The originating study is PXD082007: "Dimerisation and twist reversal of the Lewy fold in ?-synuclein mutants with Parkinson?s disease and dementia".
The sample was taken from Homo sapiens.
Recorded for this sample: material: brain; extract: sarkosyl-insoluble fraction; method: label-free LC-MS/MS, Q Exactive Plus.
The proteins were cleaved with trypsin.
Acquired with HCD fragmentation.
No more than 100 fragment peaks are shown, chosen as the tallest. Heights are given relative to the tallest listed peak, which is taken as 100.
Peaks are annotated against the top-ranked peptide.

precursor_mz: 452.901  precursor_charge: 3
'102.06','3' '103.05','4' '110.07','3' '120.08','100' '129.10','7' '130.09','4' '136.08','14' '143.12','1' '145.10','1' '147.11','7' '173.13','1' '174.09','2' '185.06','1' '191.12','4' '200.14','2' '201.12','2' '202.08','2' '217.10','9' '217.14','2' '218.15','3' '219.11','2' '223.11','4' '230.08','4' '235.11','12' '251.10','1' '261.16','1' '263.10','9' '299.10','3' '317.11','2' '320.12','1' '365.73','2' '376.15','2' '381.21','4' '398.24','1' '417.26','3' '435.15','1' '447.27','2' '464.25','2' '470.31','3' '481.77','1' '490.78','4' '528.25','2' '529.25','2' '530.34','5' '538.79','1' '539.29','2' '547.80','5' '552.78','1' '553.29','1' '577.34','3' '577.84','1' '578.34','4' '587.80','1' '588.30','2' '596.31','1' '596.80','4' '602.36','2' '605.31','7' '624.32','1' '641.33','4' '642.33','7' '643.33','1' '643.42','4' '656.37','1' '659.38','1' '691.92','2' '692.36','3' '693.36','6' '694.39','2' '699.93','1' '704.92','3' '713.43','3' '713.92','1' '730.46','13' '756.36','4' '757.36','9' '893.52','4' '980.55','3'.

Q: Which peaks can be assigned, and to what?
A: 147.11 y1 +K, 261.16 y2 +N, 417.26 y3 +R, 530.34 y4 +L, 643.42 y5 +L, 730.46 y6 +S, 365.73 y6++, 893.52 y7 +Y, 447.27 y7++, 980.55 y8 +S, 490.78 y8++, 547.80 y9++ +N, 605.31 y10++ +D, 263.10 b2 +FD, 129.10 y1-H2O, 130.09 y1-NH3, 713.43 y6-NH3, 481.77 y8-H2O++, 538.79 y9-H2O++, 539.29 y9-NH3++, 596.31 y10-H2O++, 235.11 a2, 173.13 int. SL-CO, 174.09 int. NS-CO, 201.12 int. SL, 202.08 int. NS, 223.11 int. SY-CO, 230.08 int. DN, 251.10 int. SY, 299.10 int. DNS-H2O, 317.11 int. DNS, 470.31 int. SLLR, 120.08 F immonium, 136.08 Y immonium

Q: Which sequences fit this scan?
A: {"FDNSYSLLRNK": 0.99}

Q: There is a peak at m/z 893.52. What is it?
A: The peak at m/z 893.52 is assigned to y7, which represents the last 7 residues (YSLLRNK), charge 1+.